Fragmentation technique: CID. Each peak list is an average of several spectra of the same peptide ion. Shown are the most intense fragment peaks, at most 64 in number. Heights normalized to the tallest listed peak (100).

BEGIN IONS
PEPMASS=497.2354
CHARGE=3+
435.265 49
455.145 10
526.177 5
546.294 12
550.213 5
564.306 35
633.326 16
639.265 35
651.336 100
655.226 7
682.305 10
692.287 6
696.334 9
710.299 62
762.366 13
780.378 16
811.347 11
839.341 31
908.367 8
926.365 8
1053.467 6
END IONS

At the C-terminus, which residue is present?
The residue is arginine (R).

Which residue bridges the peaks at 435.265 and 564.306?
The separation is 129.041, consistent with glutamate (E) at residue mass 129.043.

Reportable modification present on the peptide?
No, none.

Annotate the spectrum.
435.265 = y3; 564.306 = y4; 651.336 = y5; 780.378 = y6; 1053.467 = y9; 639.265 = b6; 710.299 = b7; 839.341 = b8; 926.365 = b9; 546.294 = y4-H2O; 633.326 = y5-H2O; 762.366 = y6-H2O; 692.287 = b7-H2O; 908.367 = b9-H2O; 682.305 = a7; 811.347 = a8; 455.145 = DHSD internal

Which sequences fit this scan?
ALDHSDAESEFLR
Probability correct: 99%

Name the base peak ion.
The peak at m/z 651.336 is y5: the last 5 residues (SEFLR), charge 1+.

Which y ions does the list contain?
y3, y4, y5, y6 and y9.

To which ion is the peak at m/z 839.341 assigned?
The annotation at m/z 839.341 is b8, which stands for the first 8 residues (ALDHSDAE), charge 1+.

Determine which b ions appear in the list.
b6, b7, b8 and b9.